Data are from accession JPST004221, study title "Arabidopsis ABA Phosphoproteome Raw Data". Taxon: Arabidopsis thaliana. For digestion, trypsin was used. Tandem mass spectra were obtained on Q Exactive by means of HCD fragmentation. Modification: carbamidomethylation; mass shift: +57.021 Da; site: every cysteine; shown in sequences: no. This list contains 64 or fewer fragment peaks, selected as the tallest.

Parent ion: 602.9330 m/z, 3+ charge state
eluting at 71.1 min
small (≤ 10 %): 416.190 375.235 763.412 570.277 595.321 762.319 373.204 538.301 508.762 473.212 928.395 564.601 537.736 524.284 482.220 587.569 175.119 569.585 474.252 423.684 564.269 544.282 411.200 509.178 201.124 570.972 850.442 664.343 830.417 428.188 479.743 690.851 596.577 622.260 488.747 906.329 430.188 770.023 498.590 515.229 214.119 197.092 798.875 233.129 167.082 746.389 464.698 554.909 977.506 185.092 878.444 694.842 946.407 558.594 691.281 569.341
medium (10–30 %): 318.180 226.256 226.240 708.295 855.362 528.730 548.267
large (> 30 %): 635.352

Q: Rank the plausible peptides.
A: VNS[Phospho]QLAS[Phospho]PSQPYSLR
Est. probability: 0.99

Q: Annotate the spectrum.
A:
y5 635.352
y5^2+ 318.180
y3 375.235
y6 763.412
precursor-98^3+ 570.277
b6-98 595.321
b7-98 762.319
y6-18^2+ 373.204
y4 538.301
y9-98^2+ 508.762
b5-98 524.284
y1 175.119
y8^2+ 474.252
y10-98^2+ 544.282
b4-98 411.200
b4 509.178
internal SL 201.124
y7 850.442
b5 622.260
b2 214.119
b2-17 197.092
internal PS-18 167.082
y6-17 746.389
internal PS 185.092
b9-98 946.407

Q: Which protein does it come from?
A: Guanine nucleotide exchange factor SPIKE 1 (SPK1, Q8SAB7), residues 1089 to 1103; number of other genes with the same peptide: 3.

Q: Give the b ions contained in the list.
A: b2, b4 and b5.